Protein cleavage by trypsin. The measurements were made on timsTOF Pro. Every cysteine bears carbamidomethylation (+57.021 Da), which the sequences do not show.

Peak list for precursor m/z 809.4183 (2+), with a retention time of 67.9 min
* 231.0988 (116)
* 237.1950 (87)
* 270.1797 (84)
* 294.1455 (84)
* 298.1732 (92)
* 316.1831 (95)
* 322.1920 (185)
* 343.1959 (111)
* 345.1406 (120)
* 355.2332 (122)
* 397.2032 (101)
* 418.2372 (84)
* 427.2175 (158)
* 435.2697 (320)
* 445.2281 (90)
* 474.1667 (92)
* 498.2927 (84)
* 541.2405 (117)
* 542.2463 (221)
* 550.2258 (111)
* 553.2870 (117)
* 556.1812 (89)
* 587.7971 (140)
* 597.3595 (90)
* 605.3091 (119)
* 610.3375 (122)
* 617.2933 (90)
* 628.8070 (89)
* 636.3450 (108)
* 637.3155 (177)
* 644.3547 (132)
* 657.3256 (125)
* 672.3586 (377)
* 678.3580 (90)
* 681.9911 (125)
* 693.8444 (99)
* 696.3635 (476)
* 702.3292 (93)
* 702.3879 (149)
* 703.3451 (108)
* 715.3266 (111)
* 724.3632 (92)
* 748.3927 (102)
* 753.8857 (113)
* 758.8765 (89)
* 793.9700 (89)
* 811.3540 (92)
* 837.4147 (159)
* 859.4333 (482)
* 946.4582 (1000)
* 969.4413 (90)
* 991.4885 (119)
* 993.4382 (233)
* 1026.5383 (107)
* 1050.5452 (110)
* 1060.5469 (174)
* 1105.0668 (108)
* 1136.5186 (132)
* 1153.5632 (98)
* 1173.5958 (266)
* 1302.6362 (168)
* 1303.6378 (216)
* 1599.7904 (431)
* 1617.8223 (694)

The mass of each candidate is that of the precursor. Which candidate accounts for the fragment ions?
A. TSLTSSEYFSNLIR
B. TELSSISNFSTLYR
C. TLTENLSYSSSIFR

TLTENLSYSSSIFR, option C.

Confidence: 90%
Peak assignments: 322.1920 [y_2], 435.2697 [y_3], 696.3635 [y_6], 859.4333 [y_7], 946.4582 [y_8], 1173.5958 [y_10], 1302.6362 [y_11], 758.8765 [y_13(2+)], 316.1831 [b_3], 445.2281 [b_4], 672.3586 [b_6], 418.2372 [y_3-17], 678.3580 [y_6-18], 298.1732 [b_3-18], 427.2175 [b_4-18], 542.2463 [b_5-17], 991.4885 [b_9-18], 231.0988 [TE internal], 345.1406 [TEN internal], 1303.6378 [y_11 13C]